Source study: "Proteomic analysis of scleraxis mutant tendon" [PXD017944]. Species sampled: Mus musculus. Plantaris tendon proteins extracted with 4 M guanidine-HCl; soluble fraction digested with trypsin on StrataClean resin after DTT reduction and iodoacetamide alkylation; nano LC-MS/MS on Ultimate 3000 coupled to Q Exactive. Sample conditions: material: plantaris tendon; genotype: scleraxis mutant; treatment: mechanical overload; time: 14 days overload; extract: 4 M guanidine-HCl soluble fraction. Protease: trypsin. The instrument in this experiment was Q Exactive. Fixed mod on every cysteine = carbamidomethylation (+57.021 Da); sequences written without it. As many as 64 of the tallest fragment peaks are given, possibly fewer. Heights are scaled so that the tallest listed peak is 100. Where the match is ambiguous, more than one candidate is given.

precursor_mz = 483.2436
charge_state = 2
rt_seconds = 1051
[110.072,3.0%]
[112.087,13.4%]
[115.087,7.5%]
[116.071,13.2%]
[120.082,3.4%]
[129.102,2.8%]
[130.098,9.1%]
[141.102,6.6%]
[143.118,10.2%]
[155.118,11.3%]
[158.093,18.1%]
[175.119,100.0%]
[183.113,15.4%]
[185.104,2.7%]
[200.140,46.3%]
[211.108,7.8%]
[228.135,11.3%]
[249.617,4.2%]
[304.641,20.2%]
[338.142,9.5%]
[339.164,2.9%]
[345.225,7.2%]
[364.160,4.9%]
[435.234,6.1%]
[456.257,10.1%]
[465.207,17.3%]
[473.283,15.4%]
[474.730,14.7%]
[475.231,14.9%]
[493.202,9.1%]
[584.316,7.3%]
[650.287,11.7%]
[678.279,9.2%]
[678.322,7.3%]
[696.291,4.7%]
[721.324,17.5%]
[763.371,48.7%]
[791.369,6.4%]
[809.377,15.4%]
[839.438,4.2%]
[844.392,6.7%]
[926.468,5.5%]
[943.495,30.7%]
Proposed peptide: NLNEQGLR plus a sodium ion in place of a proton (+21.982 Da), site not determined 90%
Taxon: Mus musculus
Neutral mass: 964.473 Da
Ions assigned: 175.119 y1, 345.225 y3, 473.283 y4, 228.135 b2, 493.202 b4, 678.279 b6, 791.369 b7, 158.093 y1-NH3, 456.257 y4-NH3, 721.324 y6-NH3, 211.108 b2-NH3, 200.140 a2, 465.207 a4, 650.287 a6, 763.371 a7, 474.730 p-NH3++, 112.087 immonium R-NH3, 475.231 p-NH3++ 13C